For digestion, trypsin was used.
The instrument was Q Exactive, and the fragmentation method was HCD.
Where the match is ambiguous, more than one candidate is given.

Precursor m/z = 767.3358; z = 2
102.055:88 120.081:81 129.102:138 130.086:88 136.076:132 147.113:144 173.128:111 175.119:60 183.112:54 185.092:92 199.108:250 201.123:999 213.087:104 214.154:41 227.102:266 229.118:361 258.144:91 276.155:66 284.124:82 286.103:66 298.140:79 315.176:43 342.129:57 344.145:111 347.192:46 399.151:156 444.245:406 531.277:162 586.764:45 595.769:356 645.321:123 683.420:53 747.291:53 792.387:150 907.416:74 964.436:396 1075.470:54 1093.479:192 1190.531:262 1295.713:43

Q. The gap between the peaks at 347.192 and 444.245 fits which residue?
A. Observed difference: 97.053. Matching residue: proline (P). Residue mass: 97.053.

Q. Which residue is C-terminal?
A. It is lysine (K).

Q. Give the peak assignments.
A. y1 +K at 147.113; y2 +E at 276.155; y3 +A at 347.192; y4 +P at 444.245; y5 +S at 531.277; y6 +N at 645.321; y7 +F at 792.387; y8 +D at 907.416; y9 +G at 964.436; y10 +E at 1093.479; y11 +P at 1190.531; y11^2 at 595.769; b2 +DL at 229.118; b3 +D at 344.145; y1-H2O at 129.102; y1-NH3 at 130.086; y2-H2O at 258.144; y10-H2O at 1075.470; y11-H2O^2 at 586.764; a2 at 201.123; internal SP at 185.092; internal PE-CO at 199.108; internal DP at 213.087; internal PE at 227.102; internal PEG at 284.124; internal PAE at 298.140; internal DPE at 342.129; internal DPEG at 399.151; imm(E) at 102.055; imm(F) at 120.081

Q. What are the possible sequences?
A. DLDPEGDFNSPAEK
ID confidence: very high

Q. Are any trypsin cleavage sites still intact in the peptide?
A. Zero.

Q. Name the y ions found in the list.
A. y1, y2, y3, y4, y5, y6, y7, y8, y9, y10 and y11.

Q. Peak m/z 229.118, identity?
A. That peak, m/z 229.118, is b2: the first 2 residues (DL), charge 1+.